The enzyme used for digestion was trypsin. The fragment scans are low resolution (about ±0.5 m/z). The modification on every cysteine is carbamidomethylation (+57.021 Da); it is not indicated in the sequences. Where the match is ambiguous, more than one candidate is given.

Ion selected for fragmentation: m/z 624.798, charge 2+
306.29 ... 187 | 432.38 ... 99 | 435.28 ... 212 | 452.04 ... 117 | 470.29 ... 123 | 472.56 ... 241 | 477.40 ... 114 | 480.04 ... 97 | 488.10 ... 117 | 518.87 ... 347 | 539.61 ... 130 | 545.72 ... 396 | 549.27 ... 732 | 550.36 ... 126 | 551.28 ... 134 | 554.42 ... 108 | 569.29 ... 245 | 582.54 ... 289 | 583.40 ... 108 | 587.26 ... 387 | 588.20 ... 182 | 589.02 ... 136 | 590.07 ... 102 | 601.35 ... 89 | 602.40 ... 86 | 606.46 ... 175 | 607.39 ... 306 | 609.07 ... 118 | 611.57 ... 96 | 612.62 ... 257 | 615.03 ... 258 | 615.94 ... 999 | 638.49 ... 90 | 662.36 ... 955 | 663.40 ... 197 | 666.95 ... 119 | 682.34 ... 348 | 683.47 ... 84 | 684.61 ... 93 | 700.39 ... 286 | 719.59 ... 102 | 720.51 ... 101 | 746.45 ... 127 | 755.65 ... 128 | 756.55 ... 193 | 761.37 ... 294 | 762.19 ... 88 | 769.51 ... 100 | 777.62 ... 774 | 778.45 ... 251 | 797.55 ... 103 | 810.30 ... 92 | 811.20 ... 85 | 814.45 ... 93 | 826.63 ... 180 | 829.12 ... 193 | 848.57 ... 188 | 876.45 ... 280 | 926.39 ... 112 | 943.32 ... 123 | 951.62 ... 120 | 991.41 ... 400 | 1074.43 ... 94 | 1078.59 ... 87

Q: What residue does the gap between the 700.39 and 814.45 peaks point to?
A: The difference is 114.06, which corresponds to asparagine (N), residue mass 114.04.

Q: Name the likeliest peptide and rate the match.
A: GTVDDVLNEMR
Confidence: 99%
Also possible: -

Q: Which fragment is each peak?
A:
m/z 615.94: precursor-H2O^2
m/z 662.36: y5
m/z 549.27: y4
m/z 991.41: y8
m/z 545.72: y9^2
m/z 587.26: b6
m/z 682.34: b7-H2O
m/z 761.37: y6
m/z 700.39: b7
m/z 876.45: y7
m/z 569.29: b6-H2O
m/z 435.28: y3
m/z 663.40: y5 13C
m/z 306.29: y2
m/z 588.20: b6 13C
m/z 550.36: y4 13C
m/z 470.29: b5-H2O
m/z 926.39: b9-NH3
m/z 1074.43: b10
m/z 814.45: b8
m/z 762.19: y6 13C
m/z 683.47: b7-H2O 13C

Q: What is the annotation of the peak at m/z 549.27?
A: At m/z 549.27 the ion is y4, which denotes the last 4 residues (NEMR), charge 1+.

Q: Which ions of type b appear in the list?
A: b6, b7, b8 and b10.

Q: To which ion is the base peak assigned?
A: mz=615.94; ion=precursor-H2O^2; description=the whole peptide after loss of water

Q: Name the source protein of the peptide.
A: Uncharacterized protein (A0A8W8LLD9), residues 467 to 477.